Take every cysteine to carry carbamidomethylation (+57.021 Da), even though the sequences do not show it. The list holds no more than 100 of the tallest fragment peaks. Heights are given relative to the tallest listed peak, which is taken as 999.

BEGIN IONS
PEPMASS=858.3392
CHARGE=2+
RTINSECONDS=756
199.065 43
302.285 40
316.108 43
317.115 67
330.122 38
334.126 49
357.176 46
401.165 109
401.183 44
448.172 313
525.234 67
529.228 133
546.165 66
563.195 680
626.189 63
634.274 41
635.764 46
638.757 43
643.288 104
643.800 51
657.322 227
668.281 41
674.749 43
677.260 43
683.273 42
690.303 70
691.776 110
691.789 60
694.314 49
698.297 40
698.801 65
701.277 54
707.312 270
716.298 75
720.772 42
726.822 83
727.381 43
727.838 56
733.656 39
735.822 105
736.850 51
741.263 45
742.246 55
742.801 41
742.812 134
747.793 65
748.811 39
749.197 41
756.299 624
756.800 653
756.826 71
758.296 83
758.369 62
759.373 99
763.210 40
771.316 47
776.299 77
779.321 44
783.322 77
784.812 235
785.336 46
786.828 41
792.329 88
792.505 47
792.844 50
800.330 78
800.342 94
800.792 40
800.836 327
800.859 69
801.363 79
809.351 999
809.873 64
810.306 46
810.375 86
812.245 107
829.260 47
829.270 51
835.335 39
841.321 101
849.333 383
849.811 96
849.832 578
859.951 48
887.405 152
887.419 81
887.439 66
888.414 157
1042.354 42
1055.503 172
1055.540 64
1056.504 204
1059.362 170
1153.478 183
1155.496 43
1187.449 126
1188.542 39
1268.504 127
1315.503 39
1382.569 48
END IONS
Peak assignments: y3 +EGE 334.13 | y4 +N 448.17 | y5 +D 563.20 | y7 +S(+79.97)V 829.26 | y9 +TE 1059.36 | y10 +K 1187.45 | y11 +Q 1315.50 | y13^2+ +EA 758.30 | b4 401.17 | b5 +Q 529.23 | b6 +K 657.32 | b7 +T 758.37 | b8 +E 887.41 | b10 +S(+79.97)V 1153.48 | b11 +D 1268.50 | b12 +N 1382.57 | b12^2+ 691.78 | b13^2+ +E 756.30 | b14^2+ +G 784.81 | y5-NH3 546.17 | y7-NH3 812.25 | b10-H3PO4 1055.50 | b12-NH3^2+ 683.27 | b13-H3PO4^2+ 707.31 | b13-NH3^2+ 747.79 | b14-H3PO4^2+ 735.82 | b14-NH3^2+ 776.30 | p-H3PO4^2+ 809.35 | p-H2O^2+ 849.33 | p-NH3^2+ 849.83 | b13^2+ iso1 756.80 | b8 iso1 888.41 | b10-H3PO4 iso1 1056.50
Top candidate: AEEAQKTES(+79.97)VDNEGE [0.99]
Modifications: phosphorylation on S9
Precursor mass error: +3.9 ppm
Share of listed intensity explained: 64%
Cleavages seen: 11 of 14
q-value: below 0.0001
Protein's organism: Homo sapiens

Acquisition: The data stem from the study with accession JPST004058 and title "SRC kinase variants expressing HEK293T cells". The sample was obtained from Homo sapiens. Conditions of this sample: strain: HEK293T; material: cell lysate; extract: TiO2 phosphopeptide enrichment; genotype: GFP only (control). The digestion used trypsin.